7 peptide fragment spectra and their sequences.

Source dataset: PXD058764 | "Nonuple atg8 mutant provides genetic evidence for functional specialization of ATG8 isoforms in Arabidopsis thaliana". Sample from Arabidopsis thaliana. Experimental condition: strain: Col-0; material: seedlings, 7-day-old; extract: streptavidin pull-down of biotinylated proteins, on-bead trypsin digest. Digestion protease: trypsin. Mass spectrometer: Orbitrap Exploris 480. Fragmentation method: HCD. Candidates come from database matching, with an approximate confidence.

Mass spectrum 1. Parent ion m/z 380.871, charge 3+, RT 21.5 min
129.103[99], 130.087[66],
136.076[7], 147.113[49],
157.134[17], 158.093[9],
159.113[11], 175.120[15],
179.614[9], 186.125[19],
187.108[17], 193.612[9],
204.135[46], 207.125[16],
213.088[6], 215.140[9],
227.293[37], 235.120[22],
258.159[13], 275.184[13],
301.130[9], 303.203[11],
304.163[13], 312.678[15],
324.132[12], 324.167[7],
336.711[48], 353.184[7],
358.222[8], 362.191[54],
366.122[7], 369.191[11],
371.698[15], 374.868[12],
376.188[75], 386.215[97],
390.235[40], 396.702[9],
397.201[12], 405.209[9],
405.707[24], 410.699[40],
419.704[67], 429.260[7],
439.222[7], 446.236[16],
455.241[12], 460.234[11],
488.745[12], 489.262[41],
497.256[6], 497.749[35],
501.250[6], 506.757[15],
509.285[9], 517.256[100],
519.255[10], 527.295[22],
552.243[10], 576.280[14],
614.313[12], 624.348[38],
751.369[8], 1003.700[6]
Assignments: 147.113 (y1), 204.135 (y2), 303.203 (y3), 390.235 (y4), 527.295 (y5), 624.348 (y6), 312.678 (y6^2), 258.159 (b2), 386.215 (b3), 193.612 (b3^2), 517.256 (b4), 614.313 (b5), 751.369 (b6), 376.188 (b6^2), 419.704 (b7^2), 497.749 (b9^2), 129.103 (y1-H2O), 130.087 (y1-NH3), 186.125 (y2-H2O), 187.108 (y2-NH3), 509.285 (y5-H2O), 304.163 (y6-NH3^2), 369.191 (b3-NH3), 410.699 (b7-H2O^2), 460.234 (b8-H2O^2), 488.745 (b9-H2O^2), 358.222 (a3), 489.262 (a4), 374.868 (parent-H2O^3), 207.125 (PH-CO internal), 235.120 (PH internal), 324.167 (HSV internal)
Proposed peptide: RTQMPHSVGK (prob. 0.99)
Cleavages seen: 8 of 9; Precursor neutral mass: 1139.591 Da

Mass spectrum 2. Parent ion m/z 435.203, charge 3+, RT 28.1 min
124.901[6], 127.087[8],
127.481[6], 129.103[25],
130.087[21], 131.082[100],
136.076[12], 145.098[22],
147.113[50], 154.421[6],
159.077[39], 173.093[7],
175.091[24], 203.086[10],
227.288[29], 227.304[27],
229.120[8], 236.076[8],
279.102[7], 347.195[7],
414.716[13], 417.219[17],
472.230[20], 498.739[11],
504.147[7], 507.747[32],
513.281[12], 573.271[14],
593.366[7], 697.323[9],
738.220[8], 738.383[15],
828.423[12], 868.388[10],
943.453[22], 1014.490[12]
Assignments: 147.113 (y1), 828.423 (y8), 414.716 (y8^2), 943.453 (y9), 472.230 (y9^2), 1014.490 (y10), 507.747 (y10^2), 573.271 (y11^2), 159.077 (b2), 129.103 (y1-H2O), 130.087 (y1-NH3), 498.739 (y10-H2O^2), 131.082 (a2), 175.091 (AM-CO internal), 203.086 (AM internal)
Proposed peptide: SAMADGDHSSVVK (prob. 0.90)
Cleavages seen: 5 of 12; Precursor neutral mass: 1302.587 Da

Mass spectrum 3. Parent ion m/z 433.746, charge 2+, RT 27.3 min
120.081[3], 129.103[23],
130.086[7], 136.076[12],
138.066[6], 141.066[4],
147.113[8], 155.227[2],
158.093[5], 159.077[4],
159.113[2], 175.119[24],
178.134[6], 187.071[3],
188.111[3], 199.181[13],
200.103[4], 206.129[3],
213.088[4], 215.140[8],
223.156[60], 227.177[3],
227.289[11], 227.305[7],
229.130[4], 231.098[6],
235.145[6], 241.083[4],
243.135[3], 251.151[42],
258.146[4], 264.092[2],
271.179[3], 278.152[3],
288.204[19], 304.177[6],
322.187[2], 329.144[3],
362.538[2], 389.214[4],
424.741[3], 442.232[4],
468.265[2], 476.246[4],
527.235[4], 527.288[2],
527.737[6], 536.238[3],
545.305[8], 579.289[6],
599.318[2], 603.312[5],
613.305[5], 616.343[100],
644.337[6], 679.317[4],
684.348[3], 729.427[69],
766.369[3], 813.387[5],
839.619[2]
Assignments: 175.119 (y1), 288.204 (y2), 545.305 (y4), 616.343 (y5), 729.427 (y6), 251.151 (b2), 322.187 (b3), 579.289 (b5), 158.093 (y1-NH3), 271.179 (y2-NH3), 599.318 (y5-NH3), 304.177 (b3-H2O), 223.156 (a2), 424.741 (parent-H2O^2), 200.103 (AQ internal), 215.140 (EL-CO internal), 243.135 (EL internal), 329.144 (AQE internal), 442.232 (LAQE internal)
Proposed peptide: HLAQELR (prob. 0.99)
Cleavages seen: 5 of 6; Precursor neutral mass: 865.477 Da

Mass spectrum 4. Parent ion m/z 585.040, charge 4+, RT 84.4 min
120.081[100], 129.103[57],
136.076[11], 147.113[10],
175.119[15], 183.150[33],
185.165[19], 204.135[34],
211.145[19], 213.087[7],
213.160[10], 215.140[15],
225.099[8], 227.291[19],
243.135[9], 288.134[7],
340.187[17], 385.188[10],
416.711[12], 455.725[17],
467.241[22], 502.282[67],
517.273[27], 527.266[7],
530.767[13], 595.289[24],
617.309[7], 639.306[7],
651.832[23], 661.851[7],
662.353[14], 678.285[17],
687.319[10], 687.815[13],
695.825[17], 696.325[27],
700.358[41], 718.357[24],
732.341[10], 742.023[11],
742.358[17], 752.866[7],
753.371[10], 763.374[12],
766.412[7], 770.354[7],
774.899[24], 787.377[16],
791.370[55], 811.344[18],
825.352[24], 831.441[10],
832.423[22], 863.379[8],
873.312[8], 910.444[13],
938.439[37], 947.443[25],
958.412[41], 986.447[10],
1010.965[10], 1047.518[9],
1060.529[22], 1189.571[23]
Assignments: 147.113 (y1), 204.135 (y2), 832.423 (y7), 416.711 (y7^2), 947.443 (y8), 1060.529 (y9), 530.767 (y9^2), 1189.571 (y10), 595.289 (y10^2), 651.832 (y11^2), 700.358 (y12^2), 467.241 (y12^3), 742.023 (y18^3), 791.370 (b6), 938.439 (b7), 753.371 (b12^2), 129.103 (y1-H2O), 763.374 (a6), 910.444 (a7), 340.187 (PLE internal), 120.081 (immonium F), 136.076 (immonium Y), 742.358 (y18^3+i)
Proposed peptide: INDRYEFPLELDLDREDGK (prob. 0.99)
Cleavages seen: 10 of 18; Precursor neutral mass: 2336.131 Da

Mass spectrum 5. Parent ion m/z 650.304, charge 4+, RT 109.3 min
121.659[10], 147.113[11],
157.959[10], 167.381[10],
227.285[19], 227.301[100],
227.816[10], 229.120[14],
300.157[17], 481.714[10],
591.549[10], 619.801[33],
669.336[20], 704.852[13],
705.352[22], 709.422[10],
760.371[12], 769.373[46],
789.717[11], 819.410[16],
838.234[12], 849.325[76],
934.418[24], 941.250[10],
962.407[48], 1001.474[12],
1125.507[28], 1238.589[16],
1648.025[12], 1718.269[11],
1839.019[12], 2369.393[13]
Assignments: 147.113 (y1), 1125.507 (y10), 1238.589 (y11), 619.801 (y11^2), 669.336 (y12^2), 704.852 (y13^2), 769.373 (y14^2), 849.325 (b7), 962.407 (b8), 481.714 (b8^2), 760.371 (y14-H2O^2), 934.418 (a8), 229.120 (DL internal), 300.157 (VEA internal), 705.352 (y13^2+i)
Proposed peptide: C[+45.9877]REEDLGLVEAVLDDAKEEYAGK (prob. 0.90)
Cleavages seen: 8 of 22; Precursor neutral mass: 2597.187 Da

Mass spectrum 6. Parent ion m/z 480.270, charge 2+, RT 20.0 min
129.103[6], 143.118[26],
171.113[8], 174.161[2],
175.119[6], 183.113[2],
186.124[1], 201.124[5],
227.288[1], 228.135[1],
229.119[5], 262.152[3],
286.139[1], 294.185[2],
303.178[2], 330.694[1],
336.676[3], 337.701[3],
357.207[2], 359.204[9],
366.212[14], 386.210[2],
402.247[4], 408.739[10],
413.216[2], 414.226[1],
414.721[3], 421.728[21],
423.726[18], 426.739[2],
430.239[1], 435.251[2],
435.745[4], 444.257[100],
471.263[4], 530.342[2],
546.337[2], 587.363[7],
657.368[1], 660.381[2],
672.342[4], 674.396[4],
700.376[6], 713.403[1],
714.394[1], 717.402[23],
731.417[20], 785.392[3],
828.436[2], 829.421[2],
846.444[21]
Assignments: 175.119 (y1), 303.178 (y2), 402.247 (y3), 530.342 (y4), 587.363 (y5), 294.185 (y5^2), 674.396 (y6), 337.701 (y6^2), 731.417 (y7), 366.212 (y7^2), 846.444 (y8), 423.726 (y8^2), 229.119 (b2), 286.139 (b3), 713.403 (y7-H2O), 714.394 (y7-NH3), 357.207 (y7-H2O^2), 828.436 (y8-H2O), 829.421 (y8-NH3), 414.721 (y8-H2O^2), 201.124 (a2), 471.263 (parent-H2O^2)
Proposed peptide: IDGSGKVQR (prob. 0.90)
Cleavages seen: 8 of 8; Precursor neutral mass: 958.525 Da

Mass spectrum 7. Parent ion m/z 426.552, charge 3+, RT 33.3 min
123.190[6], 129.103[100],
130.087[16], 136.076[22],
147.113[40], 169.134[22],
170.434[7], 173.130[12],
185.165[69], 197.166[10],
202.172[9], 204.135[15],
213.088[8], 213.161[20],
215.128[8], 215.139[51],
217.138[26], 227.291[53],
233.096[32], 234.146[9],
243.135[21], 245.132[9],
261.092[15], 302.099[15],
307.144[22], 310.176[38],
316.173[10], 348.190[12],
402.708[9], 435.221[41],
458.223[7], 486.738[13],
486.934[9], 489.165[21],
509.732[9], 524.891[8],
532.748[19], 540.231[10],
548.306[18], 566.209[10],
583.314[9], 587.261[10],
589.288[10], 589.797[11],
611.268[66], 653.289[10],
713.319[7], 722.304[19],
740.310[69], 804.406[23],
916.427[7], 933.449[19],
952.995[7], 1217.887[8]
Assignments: 147.113 (y1), 234.146 (y2), 348.190 (y4), 435.221 (y5), 548.306 (y6), 583.314 (b5), 129.103 (y1-H2O), 130.087 (y1-NH3), 509.732 (y10-H2O^2), 713.319 (b6-NH3)
Proposed peptide: KIPDEM[+15.9949]LSGGSK (prob. 0.90)
Cleavages seen: 6 of 11; Precursor neutral mass: 1276.634 Da